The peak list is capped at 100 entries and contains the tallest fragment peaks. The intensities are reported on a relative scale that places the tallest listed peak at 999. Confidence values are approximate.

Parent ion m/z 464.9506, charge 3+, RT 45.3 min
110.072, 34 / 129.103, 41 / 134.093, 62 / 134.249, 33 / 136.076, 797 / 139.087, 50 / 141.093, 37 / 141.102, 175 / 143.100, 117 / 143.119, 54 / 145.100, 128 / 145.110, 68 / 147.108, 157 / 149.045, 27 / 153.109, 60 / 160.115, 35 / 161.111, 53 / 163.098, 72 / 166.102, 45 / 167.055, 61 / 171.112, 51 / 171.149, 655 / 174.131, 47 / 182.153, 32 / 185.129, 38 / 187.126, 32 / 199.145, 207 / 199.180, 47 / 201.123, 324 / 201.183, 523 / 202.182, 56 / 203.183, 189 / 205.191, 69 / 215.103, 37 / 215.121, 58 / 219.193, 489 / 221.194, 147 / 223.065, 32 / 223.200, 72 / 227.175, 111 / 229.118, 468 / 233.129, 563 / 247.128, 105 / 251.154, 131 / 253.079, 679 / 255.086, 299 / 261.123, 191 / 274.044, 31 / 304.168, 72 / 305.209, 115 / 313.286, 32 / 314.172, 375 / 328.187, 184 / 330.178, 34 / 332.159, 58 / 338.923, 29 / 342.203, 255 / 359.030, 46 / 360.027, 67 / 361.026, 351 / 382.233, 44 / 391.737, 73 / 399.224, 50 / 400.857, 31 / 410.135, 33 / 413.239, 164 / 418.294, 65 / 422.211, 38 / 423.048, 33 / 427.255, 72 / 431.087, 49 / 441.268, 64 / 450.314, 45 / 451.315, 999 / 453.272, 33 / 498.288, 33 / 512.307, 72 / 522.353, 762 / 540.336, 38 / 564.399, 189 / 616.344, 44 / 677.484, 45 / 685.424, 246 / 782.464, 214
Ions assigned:
imm(Y) 136.08
a2 171.15
b2 199.15
whole tag 305.21
b3 314.17
internal VDL 328.19
internal APY 332.16
internal DLL 342.20
y4^2+ 391.74
internal DLLA 413.24
b4 427.26
internal VDLL 441.27
y1 451.32
y2 522.35
b5 540.34
y3 685.42
y4 782.46
Peptide: VVDLLAPYAK(itraq8), 0.99
Modified residues: an iTRAQ 8-plex tag on K10
Bonds covered: 8 of 9
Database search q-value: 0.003
Precursor neutral mass: 1391.830 Da

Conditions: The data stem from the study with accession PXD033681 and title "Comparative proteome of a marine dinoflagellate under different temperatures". The sample was prepared from Prorocentrum donghaiense. The sample: material: cells; medium: K medium in filtered seawater (30 psu); itraq mix: 19, 22, 25 and 28 °C, two biological replicates each. Digestion protease: trypsin. Instrument and fragmentation method: Q Exactive, HCD.